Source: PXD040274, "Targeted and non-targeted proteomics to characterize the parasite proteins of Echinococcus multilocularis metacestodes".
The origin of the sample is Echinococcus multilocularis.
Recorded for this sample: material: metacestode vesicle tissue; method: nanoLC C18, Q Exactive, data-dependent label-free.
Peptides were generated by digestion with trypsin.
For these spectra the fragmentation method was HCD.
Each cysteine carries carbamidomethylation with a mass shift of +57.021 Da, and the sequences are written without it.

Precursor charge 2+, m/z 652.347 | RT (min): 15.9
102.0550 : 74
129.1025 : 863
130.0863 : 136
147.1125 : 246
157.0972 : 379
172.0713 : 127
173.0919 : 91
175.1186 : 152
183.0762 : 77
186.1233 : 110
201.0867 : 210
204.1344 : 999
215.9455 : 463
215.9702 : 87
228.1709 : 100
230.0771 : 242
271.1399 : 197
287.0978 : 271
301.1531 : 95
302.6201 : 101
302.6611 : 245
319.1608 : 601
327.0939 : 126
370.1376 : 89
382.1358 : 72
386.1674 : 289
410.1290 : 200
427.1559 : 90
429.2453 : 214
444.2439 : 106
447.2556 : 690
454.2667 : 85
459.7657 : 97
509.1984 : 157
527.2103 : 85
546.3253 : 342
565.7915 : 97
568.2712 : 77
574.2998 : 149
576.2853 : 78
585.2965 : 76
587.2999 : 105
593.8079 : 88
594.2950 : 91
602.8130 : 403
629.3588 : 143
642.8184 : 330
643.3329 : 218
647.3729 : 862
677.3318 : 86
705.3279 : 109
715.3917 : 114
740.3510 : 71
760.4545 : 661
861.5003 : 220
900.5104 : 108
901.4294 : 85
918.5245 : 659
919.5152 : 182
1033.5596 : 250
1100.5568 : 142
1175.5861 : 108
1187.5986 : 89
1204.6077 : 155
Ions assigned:
147.1125 → y1 +K
204.1344 → y2 +G
319.1608 → y3 +D
447.2556 → y4 +K
546.3253 → y5 +V
647.3729 → y6 +T
760.4545 → y7 +I
861.5003 → y8 +T
918.5245 → y9 +G
459.7657 → y9 2+
1033.5596 → y10 +D
574.2998 → y11 2+ +N
1204.6077 → y12 +G
602.8130 → y12 2+
157.0972 → b2 +VG
271.1399 → b3 +N
386.1674 → b4 +D
1100.5568 → b11
130.0863 → y1-NH3
186.1233 → y2-H2O
301.1531 → y3-H2O
429.2453 → y4-H2O
629.3588 → y6-H2O
900.5104 → y9-H2O
565.7915 → y11-NH3 2+
1187.5986 → y12-NH3
593.8079 → y12-H2O 2+
594.2950 → y12-NH3 2+
527.2103 → b6-NH3
740.3510 → b8-H2O
129.1025 → a2
172.0713 → internal GN
228.1709 → internal VK
230.0771 → internal ND
287.0978 → internal GND
444.2439 → internal TVKD
Candidate: VGNDGTITVKDGK [firm, 99%]
Molecular formula: C54H94N16O21
Intensity explained: 73%
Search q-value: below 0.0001
Taxon: Echinococcus multilocularis
Residues whose order the peaks leave open: none